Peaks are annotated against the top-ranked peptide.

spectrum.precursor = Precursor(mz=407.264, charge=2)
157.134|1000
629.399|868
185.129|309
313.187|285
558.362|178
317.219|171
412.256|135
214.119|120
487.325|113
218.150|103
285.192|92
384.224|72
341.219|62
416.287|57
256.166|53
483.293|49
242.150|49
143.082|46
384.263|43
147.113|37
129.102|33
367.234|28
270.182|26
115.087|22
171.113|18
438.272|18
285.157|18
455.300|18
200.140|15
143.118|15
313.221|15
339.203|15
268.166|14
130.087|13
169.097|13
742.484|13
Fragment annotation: 147.113 y1, 218.150 y2, 317.219 y3, 416.287 y4, 487.325 y5, 558.362 y6, 629.399 y7, 742.484 y8, 185.129 b2, 256.166 b3, 129.102 y1-H2O, 130.087 y1-NH3, 200.140 y2-H2O, 157.134 a2, 115.087 internal-AA-CO, 143.082 internal-AA, 143.118 internal-AV-CO, 171.113 internal-AV, 214.119 internal-AAA, 242.150 internal-AAV, 270.182 internal-AVV, 313.187 internal-AAAV, 341.219 internal-AAVV
ID: AIAAAVVAK (confidence 99%)
Elemental formula: C37H68N10O10 | Share of listed intensity explained: 87% | Precursor neutral mass: 812.513 Da | Order not fixed by the main ion series: none

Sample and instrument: The material is from Homo sapiens. Fragmentation type: HCD.